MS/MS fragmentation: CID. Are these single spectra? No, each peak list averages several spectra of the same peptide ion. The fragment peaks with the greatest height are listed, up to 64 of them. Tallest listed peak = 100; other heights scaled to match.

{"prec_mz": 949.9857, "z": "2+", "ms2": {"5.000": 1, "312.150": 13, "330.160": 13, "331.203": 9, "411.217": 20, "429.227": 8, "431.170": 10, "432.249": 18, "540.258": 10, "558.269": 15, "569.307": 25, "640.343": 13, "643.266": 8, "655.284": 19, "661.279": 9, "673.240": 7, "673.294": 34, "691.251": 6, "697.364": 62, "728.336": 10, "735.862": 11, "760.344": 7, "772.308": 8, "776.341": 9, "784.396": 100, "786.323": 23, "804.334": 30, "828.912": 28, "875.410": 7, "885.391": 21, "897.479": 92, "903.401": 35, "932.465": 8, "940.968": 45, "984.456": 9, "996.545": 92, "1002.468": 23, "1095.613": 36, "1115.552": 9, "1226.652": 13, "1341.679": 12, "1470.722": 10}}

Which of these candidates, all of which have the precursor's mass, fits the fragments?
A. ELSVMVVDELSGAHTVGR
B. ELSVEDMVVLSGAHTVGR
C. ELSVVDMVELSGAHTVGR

Answer B: ELSVEDMVVLSGAHTVGR. For the b and y ions, the match counts are 14 for A, 22 for B and 14 for C.

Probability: 0.99
Annotation: 312.150 b3-H2O, 330.160 b3, 331.203 y3, 411.217 b4-H2O, 429.227 b4, 431.170 SVED internal, 432.249 y4, 540.258 b5-H2O, 558.269 b5, 569.307 y5, 640.343 y6, 655.284 b6-H2O, 673.294 b6, 697.364 y7, 735.862 y14^2, 776.341 a7, 784.396 y8, 786.323 b7-H2O, 804.334 b7, 828.912 y16^2, 875.410 a8, 885.391 b8-H2O, 897.479 y9, 903.401 b8, 940.968 prec-H2O^2, 984.456 b9-H2O, 996.545 y10, 1002.468 b9, 1095.613 y11, 1115.552 b10, 1226.652 y12, 1341.679 y13, 1470.722 y14